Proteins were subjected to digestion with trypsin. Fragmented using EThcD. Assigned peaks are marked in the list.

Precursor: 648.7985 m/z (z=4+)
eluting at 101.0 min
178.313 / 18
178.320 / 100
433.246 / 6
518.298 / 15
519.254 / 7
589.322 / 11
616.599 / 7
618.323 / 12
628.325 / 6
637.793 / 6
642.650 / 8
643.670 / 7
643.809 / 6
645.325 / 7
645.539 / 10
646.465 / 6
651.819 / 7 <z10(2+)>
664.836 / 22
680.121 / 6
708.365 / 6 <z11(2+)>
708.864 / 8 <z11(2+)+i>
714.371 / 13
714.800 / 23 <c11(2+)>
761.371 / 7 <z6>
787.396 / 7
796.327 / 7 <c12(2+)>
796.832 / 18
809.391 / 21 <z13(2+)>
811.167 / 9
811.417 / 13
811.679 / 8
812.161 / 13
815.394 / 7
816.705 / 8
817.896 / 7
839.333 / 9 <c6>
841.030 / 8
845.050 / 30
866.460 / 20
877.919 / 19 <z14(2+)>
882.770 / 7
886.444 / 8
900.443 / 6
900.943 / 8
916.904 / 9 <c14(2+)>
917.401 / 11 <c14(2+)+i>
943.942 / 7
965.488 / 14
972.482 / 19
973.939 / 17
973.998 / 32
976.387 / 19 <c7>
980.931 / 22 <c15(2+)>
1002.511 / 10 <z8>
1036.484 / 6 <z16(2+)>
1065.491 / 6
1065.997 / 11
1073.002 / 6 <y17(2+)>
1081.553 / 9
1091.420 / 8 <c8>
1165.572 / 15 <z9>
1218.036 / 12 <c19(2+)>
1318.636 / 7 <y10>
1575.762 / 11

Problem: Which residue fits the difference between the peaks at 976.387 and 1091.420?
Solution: Between the peaks lies a gap of 115.033, matching aspartate (D), for which the residue mass is 115.027.

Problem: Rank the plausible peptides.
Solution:
1) WNM[Oxidation]GWMHDSLHYIQQDPVYR (prob. 85%)
2) something unlisted (prob. 15%)

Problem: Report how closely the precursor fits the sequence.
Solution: The calculated m/z comes out at 648.7941, for an error of +6.7 ppm.